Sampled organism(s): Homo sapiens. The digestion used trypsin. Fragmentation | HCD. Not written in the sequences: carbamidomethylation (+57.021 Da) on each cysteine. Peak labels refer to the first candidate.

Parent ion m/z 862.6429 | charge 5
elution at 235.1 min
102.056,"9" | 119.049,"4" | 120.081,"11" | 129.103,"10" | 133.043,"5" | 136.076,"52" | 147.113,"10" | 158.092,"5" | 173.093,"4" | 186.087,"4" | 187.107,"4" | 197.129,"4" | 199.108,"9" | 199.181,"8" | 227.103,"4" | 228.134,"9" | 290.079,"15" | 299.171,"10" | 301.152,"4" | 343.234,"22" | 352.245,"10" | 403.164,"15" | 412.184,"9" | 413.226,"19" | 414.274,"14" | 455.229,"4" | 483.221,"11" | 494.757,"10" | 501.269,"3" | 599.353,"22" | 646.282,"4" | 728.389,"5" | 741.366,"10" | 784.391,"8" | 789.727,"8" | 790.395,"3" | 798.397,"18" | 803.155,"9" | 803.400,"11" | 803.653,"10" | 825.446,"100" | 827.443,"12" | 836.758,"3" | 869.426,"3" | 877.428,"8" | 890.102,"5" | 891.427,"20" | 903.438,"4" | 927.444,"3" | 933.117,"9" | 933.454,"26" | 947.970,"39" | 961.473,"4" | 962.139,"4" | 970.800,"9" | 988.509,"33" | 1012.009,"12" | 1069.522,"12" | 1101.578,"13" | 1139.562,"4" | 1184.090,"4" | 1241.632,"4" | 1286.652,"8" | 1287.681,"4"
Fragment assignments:
147.113	y1 +K
343.234	y3 +PV
414.274	y4 +A
599.353	y6 +GQ
728.389	y7 +E
825.446	y8 +P
413.226	y8 2+
988.509	y9 +Y
494.757	y9 2+
1101.578	y10 +L
1286.652	y12 +NA
741.366	b13 2+
798.397	b14 2+ +N
891.427	b15 2+ +W
947.970	b16 2+ +L
1012.009	b17 2+ +K
1069.522	b18 2+ +D
836.758	b22 3+
890.102	b23 3+ +C
933.117	b24 3+ +E
970.800	b25 3+ +L
129.103	y1-H2O
790.395	b8-NH3
1139.562	b20-H2O 2+
187.107	a2
158.092	internal NA-CO
186.087	internal NA
197.129	internal PV
199.108	internal PE-CO
227.103	internal PE
228.134	internal IN
290.079	internal CE
299.171	internal INA
301.152	internal KDG
403.164	internal LCE
412.184	internal PEGQ
483.221	internal PEGQA
102.056	imm E
120.081	imm F
133.043	imm C(cam)
136.076	imm Y
933.454	b24 3+ 13C
Rank 1: DVGRPQPGRENFQNWLKDGTVLCELINALYPEGQAPVK, 99%
PTMs: only the fixed ones
Chemical formula: C191H298N54O58S
Monoisotopic mass: 4308.1750 Da
Explained intensity: 82%
Source protein: Transgelin-2 (TAGLN2, P37802)
Organism: Homo sapiens